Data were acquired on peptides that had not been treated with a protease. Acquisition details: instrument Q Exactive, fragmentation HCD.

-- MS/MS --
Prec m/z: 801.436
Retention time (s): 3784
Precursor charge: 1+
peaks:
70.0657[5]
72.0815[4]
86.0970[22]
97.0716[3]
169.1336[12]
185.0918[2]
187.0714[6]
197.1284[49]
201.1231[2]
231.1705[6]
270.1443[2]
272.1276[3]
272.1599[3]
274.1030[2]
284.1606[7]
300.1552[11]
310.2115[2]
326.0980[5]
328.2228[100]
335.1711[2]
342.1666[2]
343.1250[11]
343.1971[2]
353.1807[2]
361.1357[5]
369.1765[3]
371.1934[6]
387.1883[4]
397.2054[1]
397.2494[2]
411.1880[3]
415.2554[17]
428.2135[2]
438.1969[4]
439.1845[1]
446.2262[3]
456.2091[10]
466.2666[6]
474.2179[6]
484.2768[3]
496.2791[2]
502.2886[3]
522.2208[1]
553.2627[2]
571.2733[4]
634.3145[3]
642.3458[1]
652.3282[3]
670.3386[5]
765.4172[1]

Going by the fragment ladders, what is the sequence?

The 1+ precursor at m/z 801.436 corresponds to a neutral mass of 800.429 Da.

Take water plus a proton (19.018) as the start and read the y series from the C-terminus:
y2 231.1705: +212.1527 = a gap that may be L/I + V (this step gives no order)
y3 328.2228: +97.0523 = P
y4 415.2554: +87.0326 = S
y5 502.2886: +87.0332 = S
Remaining mass between the last y ion and MH+: 299.15 = a gap that may be L/I + W (this step gives no order)

b-ion series, N-terminus onward, starting at 1.007 (a proton):
b ion 187.0714: +186.0641 = a gap that may be W, or A + D, or E + G (this step gives no order)
b ion 300.1552: +113.0838 = L/I
b ion 387.1883: +87.0331 = S
b ion 474.2179: +87.0296 = S
b ion 571.2733: +97.0554 = P
b ion 670.3386: +99.0653 = V
MH+ less water exceeds the last b ion by 113.09, corresponding to L/I

Putting the steps together: [186.0641 Da]LSSPVL. This is not a full sequence. Each L may be isoleucine.

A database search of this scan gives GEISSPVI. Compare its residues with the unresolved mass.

186.0641 Da is GE, whose residues add up to 186.064.
Calculated mass 800.428 Da; observed 800.429 Da.

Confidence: firm
Interpreted peaks: y2 at 231.1705, y3 at 328.2228, y4 at 415.2554, y5 at 502.2886, b2 at 187.0714, b3 at 300.1552, b4 at 387.1883, b5 at 474.2179, b6 at 571.2733, b7 at 670.3386, y3-H2O at 310.2115, y4-H2O at 397.2494, y5-H2O at 484.2768, b4-H2O at 369.1765, b5-H2O at 456.2091, b6-H2O at 553.2627, b7-H2O at 652.3282, a3 at 272.1599, a5 at 446.2262, a7 at 642.3458, internal PV-CO at 169.1336, internal SP at 185.0918, internal PV at 197.1284, internal IS at 201.1231, internal SPV at 284.1606, internal SSPV at 371.1934, Imm-P at 70.0657, Imm-V at 72.0815, Imm-L/I at 86.0970